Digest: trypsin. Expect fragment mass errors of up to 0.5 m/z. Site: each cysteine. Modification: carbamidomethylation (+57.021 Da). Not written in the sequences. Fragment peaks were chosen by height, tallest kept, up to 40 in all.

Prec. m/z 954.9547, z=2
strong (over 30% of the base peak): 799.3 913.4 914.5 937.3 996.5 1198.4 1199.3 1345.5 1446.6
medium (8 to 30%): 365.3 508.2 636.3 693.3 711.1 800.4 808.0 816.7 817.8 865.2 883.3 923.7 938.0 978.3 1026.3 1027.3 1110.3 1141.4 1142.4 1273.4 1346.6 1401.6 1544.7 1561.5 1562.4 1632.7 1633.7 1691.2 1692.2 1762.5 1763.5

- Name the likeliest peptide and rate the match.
  IYADTFGDINYQE[+14.0157]FAK
Estimated confidence: 0.90

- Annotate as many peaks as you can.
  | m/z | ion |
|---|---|
| 365.3 | y3 |
| 508.2 | y4 |
| 636.3 | y5 |
| 693.3 | b6-H2O |
| 711.1 | b6 |
| 799.3 | y6 |
| 800.4 | y6 iso1 |
| 808.0 | y14-H2O++ |
| 816.7 | y14++ |
| 865.2 | b8-H2O |
| 883.3 | b8 |
| 913.4 | y7 |
| 914.5 | y7 iso1 |
| 978.3 | b9-H2O |
| 996.5 | b9 |
| 1026.3 | y8 |
| 1110.3 | b10 |
| 1141.4 | y9 |
| 1142.4 | y9 iso1 |
| 1198.4 | y10 |
| 1199.3 | y10 iso1 |
| 1273.4 | b11 |
| 1345.5 | y11 |
| 1346.6 | y11 iso1 |
| 1401.6 | b12 |
| 1446.6 | y12 |
| 1544.7 | b13 |
| 1561.5 | y13 |
| 1562.4 | y13 iso1 |
| 1632.7 | y14 |
| 1633.7 | y14 iso1 |